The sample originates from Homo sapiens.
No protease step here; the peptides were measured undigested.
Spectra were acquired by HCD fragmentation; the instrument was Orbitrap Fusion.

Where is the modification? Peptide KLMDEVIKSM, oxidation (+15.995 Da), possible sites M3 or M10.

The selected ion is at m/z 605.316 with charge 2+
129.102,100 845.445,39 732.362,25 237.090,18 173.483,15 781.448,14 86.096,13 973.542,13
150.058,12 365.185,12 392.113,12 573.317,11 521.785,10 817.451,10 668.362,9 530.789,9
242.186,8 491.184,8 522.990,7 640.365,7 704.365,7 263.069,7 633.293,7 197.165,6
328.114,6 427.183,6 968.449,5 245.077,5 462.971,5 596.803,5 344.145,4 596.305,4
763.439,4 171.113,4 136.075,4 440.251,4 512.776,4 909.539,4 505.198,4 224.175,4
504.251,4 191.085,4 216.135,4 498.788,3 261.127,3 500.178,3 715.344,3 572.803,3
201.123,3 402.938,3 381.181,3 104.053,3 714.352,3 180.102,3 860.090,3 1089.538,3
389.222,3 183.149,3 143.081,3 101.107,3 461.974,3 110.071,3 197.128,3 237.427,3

The modification is on M3: KLM(ox)DEVIKSM. For y_2 at 237.090, b_6 at 732.362 and b_7 at 845.445, M3 gives a match and placement on M10 gives none.

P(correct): 0.99
Fragment annotation: 150.058 (y_1); 237.090 (y_2); 365.185 (y_3); 968.449 (y_8); 242.186 (b_2); 389.222 (b_3); 504.251 (b_4); 633.293 (b_5); 732.362 (b_6); 845.445 (b_7); 973.542 (b_8); 530.789 (b_9^2); 224.175 (b_2-H2O); 440.251 (b_4-CH4SO); 668.362 (b_6-CH4SO); 714.352 (b_6-H2O); 781.448 (b_7-CH4SO); 909.539 (b_8-CH4SO); 521.785 (b_9-H2O^2); 101.107 (a_1); 704.365 (a_6); 817.451 (a_7); 573.317 (parent-CH4SO^2); 596.305 (parent-H2O^2); 596.803 (parent-NH3^2); 344.145 (int(DEV)); 392.113 (int(M(ox)DE)); 491.184 (int(M(ox)DEV)); 505.198 (int(LM(ox)DE)); 86.096 (imm. L/I); 104.053 (imm. M)